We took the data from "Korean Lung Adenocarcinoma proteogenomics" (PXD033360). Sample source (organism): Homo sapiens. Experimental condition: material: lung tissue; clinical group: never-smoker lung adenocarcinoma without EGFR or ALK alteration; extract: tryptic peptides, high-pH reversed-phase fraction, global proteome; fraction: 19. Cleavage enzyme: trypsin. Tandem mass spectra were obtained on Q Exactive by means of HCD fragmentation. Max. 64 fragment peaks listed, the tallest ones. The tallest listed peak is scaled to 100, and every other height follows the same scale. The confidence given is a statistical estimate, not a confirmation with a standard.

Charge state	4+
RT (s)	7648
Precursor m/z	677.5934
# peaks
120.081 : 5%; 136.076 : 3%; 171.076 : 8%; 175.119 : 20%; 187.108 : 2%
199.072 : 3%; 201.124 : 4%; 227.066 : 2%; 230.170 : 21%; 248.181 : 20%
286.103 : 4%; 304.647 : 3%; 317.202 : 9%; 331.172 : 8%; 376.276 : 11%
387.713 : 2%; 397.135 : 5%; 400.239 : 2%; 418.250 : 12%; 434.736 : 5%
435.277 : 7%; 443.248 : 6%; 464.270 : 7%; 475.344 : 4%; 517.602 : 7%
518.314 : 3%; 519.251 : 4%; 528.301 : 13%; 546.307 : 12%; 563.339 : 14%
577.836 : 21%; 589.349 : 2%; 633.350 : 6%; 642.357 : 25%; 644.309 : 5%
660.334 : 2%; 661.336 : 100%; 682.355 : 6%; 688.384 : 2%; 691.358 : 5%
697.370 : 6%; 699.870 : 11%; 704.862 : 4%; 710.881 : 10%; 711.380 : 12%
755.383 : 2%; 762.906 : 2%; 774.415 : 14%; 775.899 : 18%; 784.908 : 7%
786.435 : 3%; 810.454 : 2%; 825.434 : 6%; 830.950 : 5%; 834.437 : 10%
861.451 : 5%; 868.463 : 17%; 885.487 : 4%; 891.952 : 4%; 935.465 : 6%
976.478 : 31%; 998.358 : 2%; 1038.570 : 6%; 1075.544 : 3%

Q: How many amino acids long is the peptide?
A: 22 residues long.

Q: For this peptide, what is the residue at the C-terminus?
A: Arginine, i.e. R.

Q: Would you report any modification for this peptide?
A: Yes. Present: a TMT 6/10/11-plex tag on the N-terminus and oxidation on M10.

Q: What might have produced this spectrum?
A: [+229.1629]-STQDLSDVSM[+15.9949]DEVGIPLRNTER - secure, 99%

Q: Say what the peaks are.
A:
m/z 175.119: y1
m/z 187.108: internal VS
m/z 201.124: internal LS
m/z 230.170: whole tag
m/z 317.202: b1
m/z 400.239: b2-H2O
m/z 418.250: b2
m/z 434.736: y7-NH3++
m/z 443.248: y7++
m/z 518.314: a3
m/z 519.251: y4
m/z 528.301: y9++
m/z 546.307: b3
m/z 577.836: y10++
m/z 633.350: y11-H2O++
m/z 642.357: y11++
m/z 644.309: b4-NH3
m/z 661.336: b4
m/z 691.358: y12-NH3++
m/z 699.870: y12++
m/z 711.380: internal PLRNTE
m/z 774.415: b5
m/z 861.451: b6
m/z 868.463: y7-NH3
m/z 885.487: y7
m/z 976.478: b7
m/z 1038.570: y9-NH3
m/z 1075.544: b8

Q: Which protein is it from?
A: Sorbin and SH3 domain-containing protein 1 (SORBS1, Q9BX66), residues 369 to 390.

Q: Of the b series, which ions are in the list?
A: b1, b2, b3, b4, b5, b6, b7 and b8.

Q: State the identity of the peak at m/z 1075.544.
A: m/z 1075.544 is assigned as b8, that is, the first 8 residues (STQDLSDV), charge 1+.

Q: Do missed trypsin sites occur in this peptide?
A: The number of missed sites is 1: after R18.